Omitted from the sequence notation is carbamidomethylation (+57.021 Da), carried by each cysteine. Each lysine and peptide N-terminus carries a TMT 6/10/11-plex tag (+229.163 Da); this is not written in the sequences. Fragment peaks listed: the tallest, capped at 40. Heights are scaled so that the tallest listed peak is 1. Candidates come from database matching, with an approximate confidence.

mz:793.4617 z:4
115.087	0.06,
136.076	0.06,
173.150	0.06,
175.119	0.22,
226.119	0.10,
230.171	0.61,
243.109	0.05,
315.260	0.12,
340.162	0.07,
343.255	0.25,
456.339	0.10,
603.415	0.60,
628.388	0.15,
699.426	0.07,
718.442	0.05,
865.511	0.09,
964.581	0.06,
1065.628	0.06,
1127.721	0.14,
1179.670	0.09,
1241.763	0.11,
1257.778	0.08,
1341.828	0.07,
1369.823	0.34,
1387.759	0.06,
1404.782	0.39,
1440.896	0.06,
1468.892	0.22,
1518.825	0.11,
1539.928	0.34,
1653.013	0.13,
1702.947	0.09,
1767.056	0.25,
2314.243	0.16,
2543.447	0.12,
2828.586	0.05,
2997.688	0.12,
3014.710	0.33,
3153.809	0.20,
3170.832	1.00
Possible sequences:
- LIGDAAKNQVALNPQNTVFDAKR (very high, 99%)
Theoretical neutral mass: 3169.8180 Da; Mass error: -0.1 ppm; Intensity explained: 85%; Backbone bonds with an ion: 18 of 22; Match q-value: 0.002
What each peak is: y(1) = 175.119; y(3) = 603.415; y(4) = 718.442; y(5) = 865.511; y(6) = 964.581; y(7) = 1065.628; y(8) = 1179.670; y(10) = 1404.782; y(11) = 1518.825; y(13) = 1702.947; y(19) = 2543.447; y(22) = 2828.586; b(1) = 343.255; b(2) = 456.339; b(4) = 628.388; b(5) = 699.426; b(7) = 1127.721; b(8) = 1241.763; b(9) = 1369.823; b(10) = 1468.892; b(11) = 1539.928; b(12) = 1653.013; b(13) = 1767.056; y(10)-NH3 = 1387.759; a(1) = 315.260; a(9) = 1341.828; a(10) = 1440.896; p = 3170.832; internal PQ = 226.119; internal NQ = 243.109; internal NPQ = 340.162; whole tag = 230.171

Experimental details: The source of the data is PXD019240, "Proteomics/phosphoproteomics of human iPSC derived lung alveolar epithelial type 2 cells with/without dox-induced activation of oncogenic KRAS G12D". The sample was obtained from Homo sapiens. The sample: strain: iPSC line with NKX2-1 GFP and SFTPC tdTomato reporters; material: iPSC-derived alveolar epithelial type 2 cells; genotype: doxycycline-inducible KRAS G12D in AAVS1; extract: whole proteome; tmt mix: doxycycline vs vehicle. Cleaved with trypsin. The data come from Q Exactive HF-X. Peaks come from MaxQuant's processed lists, in which most multiply charged fragments are given as 1+.